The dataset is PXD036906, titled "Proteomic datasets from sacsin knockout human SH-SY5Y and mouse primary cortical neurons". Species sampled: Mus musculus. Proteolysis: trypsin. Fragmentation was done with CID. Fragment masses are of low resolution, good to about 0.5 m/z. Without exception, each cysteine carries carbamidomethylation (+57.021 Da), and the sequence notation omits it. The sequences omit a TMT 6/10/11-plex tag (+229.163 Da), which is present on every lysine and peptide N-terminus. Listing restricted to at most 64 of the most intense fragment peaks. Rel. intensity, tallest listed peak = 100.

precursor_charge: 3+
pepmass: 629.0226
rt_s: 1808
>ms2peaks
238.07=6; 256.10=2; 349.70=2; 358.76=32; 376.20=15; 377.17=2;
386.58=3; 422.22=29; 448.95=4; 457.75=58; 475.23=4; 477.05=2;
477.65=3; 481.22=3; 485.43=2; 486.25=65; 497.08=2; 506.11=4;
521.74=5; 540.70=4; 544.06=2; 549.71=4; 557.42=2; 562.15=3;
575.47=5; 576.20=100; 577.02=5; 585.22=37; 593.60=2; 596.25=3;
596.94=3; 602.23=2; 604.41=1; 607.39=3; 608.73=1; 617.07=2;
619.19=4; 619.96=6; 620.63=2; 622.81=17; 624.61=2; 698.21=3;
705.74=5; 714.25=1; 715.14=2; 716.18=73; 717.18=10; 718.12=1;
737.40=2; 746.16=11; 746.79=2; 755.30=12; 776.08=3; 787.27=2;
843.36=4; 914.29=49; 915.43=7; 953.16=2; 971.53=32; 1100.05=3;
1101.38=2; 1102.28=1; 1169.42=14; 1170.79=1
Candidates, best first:
* GQTQQAAPSAPGSVK - 99%
PTMs: only the fixed ones | Error: -0.6 ppm | Share of listed intensity explained: 87% | Backbone bonds with an ion: 9 of 14 | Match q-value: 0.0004 | From protein: Protein sidekick-2 (Sdk2, Q6V4S5) | Organism: Mus musculus | Precursor neutral mass: 1884.046 Da
Matched peaks: y1 at 376.20 | y2 at 475.23 | y2(2+) at 238.07 | y3 at 562.15 | y4 at 619.19 | y5 at 716.18 | y5(2+) at 358.76 | y8 at 971.53 | y8(2+) at 486.25 | y9(2+) at 521.74 | b6 at 843.36 | b6(2+) at 422.22 | b7 at 914.29 | b7(2+) at 457.75 | b8(2+) at 506.11 | b9(2+) at 549.71 | b10 at 1169.42 | b10(2+) at 585.22 | b13(2+) at 705.74 | y5-18 at 698.21 | b9-18(2+) at 540.70 | b10-18(2+) at 576.20 | b14-18(2+) at 746.16 | b14(2+) or b5-17 at 755.30 | precursor-18(3+) at 622.81 | y1+i at 377.17 | y5+i at 717.18 | b7+i at 915.43